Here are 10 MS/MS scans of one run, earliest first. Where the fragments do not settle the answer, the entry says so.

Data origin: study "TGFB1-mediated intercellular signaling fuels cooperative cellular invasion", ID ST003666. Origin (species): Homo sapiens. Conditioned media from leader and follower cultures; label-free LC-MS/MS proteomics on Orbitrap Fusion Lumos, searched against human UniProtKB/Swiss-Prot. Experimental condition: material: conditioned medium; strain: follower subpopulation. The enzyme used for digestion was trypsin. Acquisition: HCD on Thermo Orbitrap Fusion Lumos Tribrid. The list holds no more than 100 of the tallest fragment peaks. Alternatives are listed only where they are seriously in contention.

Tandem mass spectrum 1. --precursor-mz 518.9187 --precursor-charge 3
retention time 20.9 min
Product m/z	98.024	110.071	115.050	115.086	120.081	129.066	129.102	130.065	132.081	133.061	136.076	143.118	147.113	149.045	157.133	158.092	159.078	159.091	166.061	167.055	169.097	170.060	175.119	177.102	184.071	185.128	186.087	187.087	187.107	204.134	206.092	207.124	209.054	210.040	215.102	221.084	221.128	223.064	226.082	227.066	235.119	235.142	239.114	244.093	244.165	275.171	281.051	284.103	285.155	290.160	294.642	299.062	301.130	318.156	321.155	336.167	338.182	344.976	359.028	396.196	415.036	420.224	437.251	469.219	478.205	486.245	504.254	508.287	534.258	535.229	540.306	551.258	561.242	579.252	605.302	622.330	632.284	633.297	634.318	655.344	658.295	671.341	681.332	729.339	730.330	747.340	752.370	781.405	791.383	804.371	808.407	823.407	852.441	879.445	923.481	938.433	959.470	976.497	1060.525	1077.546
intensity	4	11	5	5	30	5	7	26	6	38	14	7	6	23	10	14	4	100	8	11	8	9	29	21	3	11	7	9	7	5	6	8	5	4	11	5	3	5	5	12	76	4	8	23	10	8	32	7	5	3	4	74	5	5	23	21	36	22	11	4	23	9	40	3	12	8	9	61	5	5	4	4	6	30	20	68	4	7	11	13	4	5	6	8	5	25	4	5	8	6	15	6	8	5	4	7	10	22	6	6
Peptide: DQPHTPAWNAVYR, high
Elemental formula: C70H99N21O20; Protein match: Cadherin-2 (CDH2, P19022); Organism: Homo sapiens
Interpreted peaks: 110.071 (H immonium) | 136.076 (Y immonium) | 158.092 (y1-NH3) | 159.091 (W immonium) | 169.097 (internal PA) | 175.119 (y1) | 186.087 (internal NA) | 207.124 (internal PH-CO) | 226.082 (b2-H2O) | 227.066 (b2-NH3) | 235.119 (internal PH) | 239.114 (internal HT) | 244.093 (b2) | 285.155 (internal NAV) | 301.130 (internal WN) | 318.156 (internal PHT-H2O) | 321.155 (y2-NH3) | 336.167 (internal PHT) | 338.182 (y2) | 396.196 (y6-NH3(2+)) | 420.224 (y3-NH3) | 437.251 (y3) | 469.219 (internal PAWN) | 478.205 (b4) | 504.254 (internal PHTPA) | 508.287 (y4) | 551.258 (a5) | 561.242 (b5-H2O) | 579.252 (b5) | 605.302 (y5-NH3) | 622.330 (y5) | 658.295 (b6-H2O) | 747.340 (b7) | 791.383 (y6-NH3) | 808.407 (y6) | 879.445 (y7) | 959.470 (y8-NH3) | 976.497 (y8) | 1060.525 (y9-NH3) | 1077.546 (y9)

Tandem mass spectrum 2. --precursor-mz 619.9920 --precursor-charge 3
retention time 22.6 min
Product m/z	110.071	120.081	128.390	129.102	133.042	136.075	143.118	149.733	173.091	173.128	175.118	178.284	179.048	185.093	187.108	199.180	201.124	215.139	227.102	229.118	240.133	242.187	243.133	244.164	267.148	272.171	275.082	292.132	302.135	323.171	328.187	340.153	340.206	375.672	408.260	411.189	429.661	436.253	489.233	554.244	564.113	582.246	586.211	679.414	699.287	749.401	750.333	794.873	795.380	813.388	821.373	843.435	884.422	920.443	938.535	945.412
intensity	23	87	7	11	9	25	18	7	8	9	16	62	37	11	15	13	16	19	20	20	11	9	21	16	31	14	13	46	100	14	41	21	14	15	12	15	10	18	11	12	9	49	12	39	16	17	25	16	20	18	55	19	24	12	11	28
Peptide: HGGVC[Carbamidomethyl]APAAVATSPPGAIPK, fairly high
Elemental formula: C81H132N24O24S; Protein match: Transforming acidic coiled-coil-containing protein 3 (TACC3, Q9Y6A5); Organism: Homo sapiens
Interpreted peaks: 110.071 (H immonium) | 129.102 (y1-H2O) | 133.042 (C(cam) immonium) | 240.133 (internal APA) | 244.164 (y2) | 323.171 (internal PPGA) | 340.153 (b7(2+)) | 340.206 (y7(2+)) | 375.672 (b8(2+)) | 411.189 (b9(2+)) | 436.253 (internal PPGAI) | 582.246 (b6) | 679.414 (y7) | 750.333 (b8) | 821.373 (b9) | 920.443 (b10) | 938.535 (y10)

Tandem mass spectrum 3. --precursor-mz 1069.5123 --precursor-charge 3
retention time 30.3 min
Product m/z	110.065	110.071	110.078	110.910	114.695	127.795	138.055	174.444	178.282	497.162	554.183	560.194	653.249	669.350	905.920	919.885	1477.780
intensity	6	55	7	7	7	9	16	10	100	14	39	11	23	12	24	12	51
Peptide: DDEHGVASMVSVHVEHPQEASVVVHQVER, low
Interpreted peaks: 110.071 (H immonium) | 497.162 (b4) | 554.183 (b5) | 653.249 (b6) | 1477.780 (y13)

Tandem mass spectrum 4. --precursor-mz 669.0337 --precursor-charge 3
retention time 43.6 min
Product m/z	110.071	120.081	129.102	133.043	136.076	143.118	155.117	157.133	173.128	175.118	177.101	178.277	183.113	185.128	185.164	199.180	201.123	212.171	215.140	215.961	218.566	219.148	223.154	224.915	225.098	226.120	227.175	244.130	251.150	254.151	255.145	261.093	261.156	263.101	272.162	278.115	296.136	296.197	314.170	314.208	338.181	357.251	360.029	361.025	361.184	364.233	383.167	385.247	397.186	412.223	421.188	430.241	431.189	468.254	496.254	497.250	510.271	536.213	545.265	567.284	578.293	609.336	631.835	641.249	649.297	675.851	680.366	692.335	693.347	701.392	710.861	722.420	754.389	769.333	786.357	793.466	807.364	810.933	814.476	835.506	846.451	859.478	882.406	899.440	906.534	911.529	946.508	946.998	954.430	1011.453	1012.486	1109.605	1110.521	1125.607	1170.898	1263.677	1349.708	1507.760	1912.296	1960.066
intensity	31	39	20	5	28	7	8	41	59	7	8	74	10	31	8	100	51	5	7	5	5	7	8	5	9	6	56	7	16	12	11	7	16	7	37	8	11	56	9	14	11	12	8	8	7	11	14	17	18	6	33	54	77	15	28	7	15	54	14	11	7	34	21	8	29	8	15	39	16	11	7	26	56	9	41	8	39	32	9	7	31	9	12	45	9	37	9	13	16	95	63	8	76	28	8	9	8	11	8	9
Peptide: LSLAISASHLILHIDC[Carbamidomethyl]NK, high
Elemental formula: C88H149N25O26S; Protein match: Protein kinase C-binding protein NELL2 (NELL2, Q99435); Organism: Homo sapiens
Interpreted peaks: 110.071 (H immonium) | 129.102 (y1-H2O) | 133.043 (C(cam) immonium) | 173.128 (a2) | 183.113 (b2-H2O) | 201.123 (b2) | 244.130 (y2-NH3) | 254.151 (internal SLA-H2O) | 261.156 (y2) | 272.162 (internal SLA) | 296.136 (internal ASH) | 296.197 (b3-H2O) | 314.208 (b3) | 338.181 (internal SHL) | 357.251 (a4) | 364.233 (internal HLI) | 383.167 (internal SASH) | 385.247 (b4) | 421.188 (y3) | 536.213 (y4) | 631.835 (y10(2+)) | 649.297 (y5) | 754.389 (y13(2+)) | 769.333 (y6-NH3) | 786.357 (y6) | 810.933 (y14(2+)) | 846.451 (y15(2+)) | 882.406 (y7-NH3) | 899.440 (y7) | 946.508 (y17(2+)) | 1125.607 (y9) | 1349.708 (y11) | 1507.760 (y13)

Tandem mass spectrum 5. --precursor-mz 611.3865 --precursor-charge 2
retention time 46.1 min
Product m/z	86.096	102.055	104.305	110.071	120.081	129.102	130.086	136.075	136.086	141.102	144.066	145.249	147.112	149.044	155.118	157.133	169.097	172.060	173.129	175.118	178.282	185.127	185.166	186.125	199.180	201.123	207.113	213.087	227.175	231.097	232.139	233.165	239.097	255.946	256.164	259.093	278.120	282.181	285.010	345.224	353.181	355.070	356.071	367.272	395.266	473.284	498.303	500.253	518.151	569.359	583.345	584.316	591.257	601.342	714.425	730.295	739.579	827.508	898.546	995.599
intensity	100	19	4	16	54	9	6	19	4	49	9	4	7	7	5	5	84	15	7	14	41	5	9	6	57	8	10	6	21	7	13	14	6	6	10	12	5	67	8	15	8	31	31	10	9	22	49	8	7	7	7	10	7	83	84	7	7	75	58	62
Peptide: LAPLTTPKPRK, fairly high
Elemental formula: C56H100N16O14; Protein match: Specifically androgen-regulated gene protein (SARG, Q9BW04); Organism: Homo sapiens
Interpreted peaks: 86.096 (L/I immonium) | 129.102 (y1-H2O) | 130.086 (y1-NH3) | 147.112 (y1) | 157.133 (a2) | 185.127 (b2) | 282.181 (b3) | 367.272 (a4) | 395.266 (b4) | 827.508 (y7)

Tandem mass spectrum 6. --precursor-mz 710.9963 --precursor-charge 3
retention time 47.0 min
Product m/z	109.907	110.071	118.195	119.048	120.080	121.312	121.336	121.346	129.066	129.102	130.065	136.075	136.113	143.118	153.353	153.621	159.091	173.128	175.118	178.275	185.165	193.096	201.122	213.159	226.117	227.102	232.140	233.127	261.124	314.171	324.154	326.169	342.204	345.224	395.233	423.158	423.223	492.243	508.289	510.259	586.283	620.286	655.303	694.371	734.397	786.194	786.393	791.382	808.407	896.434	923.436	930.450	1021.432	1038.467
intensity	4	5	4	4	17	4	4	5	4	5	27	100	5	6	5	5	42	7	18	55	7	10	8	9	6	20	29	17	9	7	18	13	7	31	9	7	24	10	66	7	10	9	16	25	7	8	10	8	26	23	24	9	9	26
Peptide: YPPEVSISGYDDNWYLGR, high
Elemental formula: C98H135N23O31; Protein match: Nectin-2 (NECTIN2, Q92692); Organism: Homo sapiens
Interpreted peaks: 136.075 (Y immonium) | 159.091 (W immonium) | 173.128 (internal SI-CO) | 175.118 (y1) | 201.122 (internal SI) | 227.102 (internal PE) | 232.140 (y2) | 233.127 (a2) | 261.124 (b2) | 324.154 (internal PPE) | 326.169 (internal PEV) | 345.224 (y3) | 423.223 (internal PPEV) | 508.289 (y4) | 510.259 (internal PPEVS) | 586.283 (b5) | 655.303 (b6-H2O) | 694.371 (y5) | 786.393 (b7) | 791.382 (y6-NH3) | 808.407 (y6) | 923.436 (y7) | 930.450 (b9) | 1021.432 (y8-NH3) | 1038.467 (y8)

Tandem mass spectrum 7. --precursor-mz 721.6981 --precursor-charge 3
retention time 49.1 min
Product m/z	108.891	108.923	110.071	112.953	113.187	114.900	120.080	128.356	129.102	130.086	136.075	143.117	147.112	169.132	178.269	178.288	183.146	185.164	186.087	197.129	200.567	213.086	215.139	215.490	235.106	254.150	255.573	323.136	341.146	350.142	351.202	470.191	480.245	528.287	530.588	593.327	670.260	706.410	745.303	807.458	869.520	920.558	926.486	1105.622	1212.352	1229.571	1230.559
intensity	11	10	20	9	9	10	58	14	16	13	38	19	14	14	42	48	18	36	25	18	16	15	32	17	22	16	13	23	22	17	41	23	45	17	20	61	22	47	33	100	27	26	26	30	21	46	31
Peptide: ETQEEAGIEAGQLTIIEGFK, fairly high
Elemental formula: C94H151N23O35; Protein match: Bis(5'-nucleosyl)-tetraphosphatase [asymmetrical] (NUDT2, P50583); Organism: Homo sapiens
Interpreted peaks: 120.080 (F immonium) | 129.102 (y1-H2O) | 130.086 (y1-NH3) | 147.112 (y1) | 186.087 (internal GQ) | 197.129 (internal LT-H2O) | 213.086 (b2-H2O) | 215.139 (internal LT) | 341.146 (b3-H2O) | 351.202 (y3) | 470.191 (b4-H2O) | 480.245 (y4) | 593.327 (y5) | 670.260 (b6-H2O) | 706.410 (y6) | 745.303 (b7) | 807.458 (y7) | 1105.622 (y10)

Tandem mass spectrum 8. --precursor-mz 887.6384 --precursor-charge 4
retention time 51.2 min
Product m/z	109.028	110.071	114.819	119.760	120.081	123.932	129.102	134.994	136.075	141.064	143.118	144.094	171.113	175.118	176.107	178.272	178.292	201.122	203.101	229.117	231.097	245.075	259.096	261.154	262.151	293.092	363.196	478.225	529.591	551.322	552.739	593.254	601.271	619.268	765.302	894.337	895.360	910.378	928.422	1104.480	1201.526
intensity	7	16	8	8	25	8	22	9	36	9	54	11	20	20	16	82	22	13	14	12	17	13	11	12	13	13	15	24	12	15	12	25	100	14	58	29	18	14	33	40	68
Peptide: LGLGIDEDDPTADDTSAAVTEEMPPLEGDDDTSR, fairly high
Elemental formula: C144H227N37O65S; Protein match: Heat shock protein HSP 90-alpha (HSP90AA1, P07900); Organism: Homo sapiens
Interpreted peaks: 143.118 (a2) | 171.113 (b2) | 175.118 (y1) | 201.122 (internal VT) | 203.101 (internal TE-CO) | 229.117 (internal ID) | 231.097 (internal TE) | 245.075 (internal DE) | 262.151 (y2) | 363.196 (y3) | 478.225 (y4) | 551.322 (b6-H2O) | 552.739 (y10(2+)) | 593.254 (y5) | 601.271 (y11(2+)) | 765.302 (y7) | 894.337 (y8) | 928.422 (b9) | 1104.480 (y10) | 1201.526 (y11)

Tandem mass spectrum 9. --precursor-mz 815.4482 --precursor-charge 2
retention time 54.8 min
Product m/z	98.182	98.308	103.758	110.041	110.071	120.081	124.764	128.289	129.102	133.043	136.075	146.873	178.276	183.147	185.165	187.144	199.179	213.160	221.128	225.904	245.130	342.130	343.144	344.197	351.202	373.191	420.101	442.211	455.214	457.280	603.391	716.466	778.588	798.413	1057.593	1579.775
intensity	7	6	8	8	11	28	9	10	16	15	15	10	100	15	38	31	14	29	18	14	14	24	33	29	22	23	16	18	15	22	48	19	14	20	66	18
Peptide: IVC[Carbamidomethyl]SIPEDLPFVLK, fairly high
Elemental formula: C76H124N16O21S; Protein match: Protocadherin beta-11 (PCDHB11, Q9Y5F2); Organism: Homo sapiens
Interpreted peaks: 120.081 (F immonium) | 129.102 (y1-H2O) | 133.043 (C(cam) immonium) | 185.165 (a2) | 213.160 (b2) | 342.130 (internal PED) | 344.197 (internal PFV) | 373.191 (b3) | 442.211 (b4-H2O) | 455.214 (internal IPED) | 457.280 (internal LPFV) | 603.391 (y5) | 716.466 (y6) | 1057.593 (y9)

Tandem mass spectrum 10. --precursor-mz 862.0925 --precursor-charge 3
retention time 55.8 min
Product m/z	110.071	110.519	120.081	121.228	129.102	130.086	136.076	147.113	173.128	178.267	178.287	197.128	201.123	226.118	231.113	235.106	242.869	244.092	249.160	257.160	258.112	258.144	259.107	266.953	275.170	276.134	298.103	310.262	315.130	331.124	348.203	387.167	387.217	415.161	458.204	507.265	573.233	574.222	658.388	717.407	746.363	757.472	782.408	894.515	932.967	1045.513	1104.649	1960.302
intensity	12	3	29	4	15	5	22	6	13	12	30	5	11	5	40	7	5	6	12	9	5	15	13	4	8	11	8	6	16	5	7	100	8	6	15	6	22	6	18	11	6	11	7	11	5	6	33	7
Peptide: [Gln->pyro-Glu]-QFQADFTSLSDQEPLHVAQALQK, fairly high
Elemental formula: C115H174N30O38; Protein match: Plasminogen activator inhibitor 1 (SERPINE1, P05121); Organism: Homo sapiens
Interpreted peaks: 110.071 (H immonium) | 120.081 (F immonium) | 129.102 (y1-H2O) | 130.086 (y1-NH3) | 147.113 (y1) | 173.128 (internal SL-CO) | 201.123 (internal SL) | 231.113 (a2) | 244.092 (internal DQ) | 257.160 (y2-H2O) | 258.144 (y2-NH3) | 259.107 (b2) | 275.170 (y2) | 276.134 (internal FQ) | 315.130 (internal QAD) | 331.124 (internal SDQ) | 348.203 (internal PLH) | 387.167 (b3) | 458.204 (b4) | 573.233 (b5) | 658.388 (y6) | 782.408 (y14(2+)) | 894.515 (y8) | 1104.649 (y10)